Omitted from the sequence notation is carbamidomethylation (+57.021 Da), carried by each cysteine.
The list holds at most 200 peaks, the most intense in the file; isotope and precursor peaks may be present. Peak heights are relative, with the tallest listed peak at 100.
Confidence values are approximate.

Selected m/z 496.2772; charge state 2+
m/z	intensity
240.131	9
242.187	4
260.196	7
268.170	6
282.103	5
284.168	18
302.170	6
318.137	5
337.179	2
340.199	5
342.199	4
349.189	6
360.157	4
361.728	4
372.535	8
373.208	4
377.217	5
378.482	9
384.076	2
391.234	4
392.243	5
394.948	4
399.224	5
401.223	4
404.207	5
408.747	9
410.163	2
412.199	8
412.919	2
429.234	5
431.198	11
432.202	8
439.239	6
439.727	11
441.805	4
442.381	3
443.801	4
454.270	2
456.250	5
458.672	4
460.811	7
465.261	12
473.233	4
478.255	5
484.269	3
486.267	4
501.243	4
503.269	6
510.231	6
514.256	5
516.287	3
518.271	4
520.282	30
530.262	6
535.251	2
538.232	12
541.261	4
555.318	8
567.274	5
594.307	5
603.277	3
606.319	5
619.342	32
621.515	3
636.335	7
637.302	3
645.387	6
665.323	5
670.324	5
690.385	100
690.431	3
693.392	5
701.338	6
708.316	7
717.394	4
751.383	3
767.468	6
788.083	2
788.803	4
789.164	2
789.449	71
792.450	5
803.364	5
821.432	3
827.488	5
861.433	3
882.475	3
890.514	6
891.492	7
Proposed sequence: TTVAVEMLK (confidence 99%)
PTMs: none | Mass error: -2.1 ppm | Explained intensity: 42% | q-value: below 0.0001 | Protein: Acetyl-coenzyme A carboxylase carboxyl transferase subunit beta (accD, Q57AF3) | Residues: 182-190 | Protein's organism: Brucella abortus
Fragment assignments: 260.196 y2, 391.234 y3, 520.282 y4, 619.342 y5, 690.385 y6, 789.449 y7, 890.514 y8, 302.170 b3, 373.208 b4, 242.187 y2-H2O, 337.179 y6-NH3^2, 454.270 b5-H2O, 360.157 int(VEM), 399.224 int(VAVE), 431.198 int(AVEM)

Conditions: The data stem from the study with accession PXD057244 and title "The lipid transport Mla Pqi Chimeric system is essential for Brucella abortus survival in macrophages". In terms of species, the sample is from Brucella abortus. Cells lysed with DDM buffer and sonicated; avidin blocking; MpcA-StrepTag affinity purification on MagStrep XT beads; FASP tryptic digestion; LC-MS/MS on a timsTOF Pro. The sample was digested using trypsin. Instrument | timsTOF Pro.